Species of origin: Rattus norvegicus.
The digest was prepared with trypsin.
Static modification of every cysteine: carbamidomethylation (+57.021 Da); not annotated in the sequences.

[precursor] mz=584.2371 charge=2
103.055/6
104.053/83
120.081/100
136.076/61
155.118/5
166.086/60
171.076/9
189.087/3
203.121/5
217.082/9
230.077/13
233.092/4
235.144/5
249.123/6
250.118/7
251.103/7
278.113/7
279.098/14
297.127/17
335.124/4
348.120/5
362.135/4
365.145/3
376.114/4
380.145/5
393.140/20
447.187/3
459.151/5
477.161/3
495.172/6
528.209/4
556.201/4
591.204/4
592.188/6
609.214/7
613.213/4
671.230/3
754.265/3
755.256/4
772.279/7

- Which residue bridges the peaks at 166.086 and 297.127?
  The residue matching the gap of 131.041 is methionine (M), residue mass 131.040.

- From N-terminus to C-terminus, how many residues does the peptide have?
  9 residues.

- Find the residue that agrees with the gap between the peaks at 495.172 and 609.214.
  A difference of 114.042 is observed; it matches asparagine (N), residue mass 114.043.

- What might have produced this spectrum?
  TDYDNYVMF [almost certain, 99%]

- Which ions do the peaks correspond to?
    120.081 Imm-F
  104.053 Imm-M
  136.076 Imm-Y
  166.086 y1
  393.140 int(YDN)
  297.127 y2
  279.098 int(DY)
  230.077 int(DN)
  217.082 b2
  251.103 int(DY-CO)
  278.113 int(NY)
  250.118 int(NY-CO)
  772.279 b6
  609.214 b5
  495.172 b4
  592.188 b5-NH3
  380.145 b3
  556.201 int(YDNY)
  755.256 b6-NH3
  362.135 b3-H2O
  591.204 b5-H2O
  189.087 a2
  477.161 b4-H2O
  754.265 b6-H2O

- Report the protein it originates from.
  Alpha-2u globulin (Obp3, Q63213), residues 114 to 122 (shared; other genes: 1).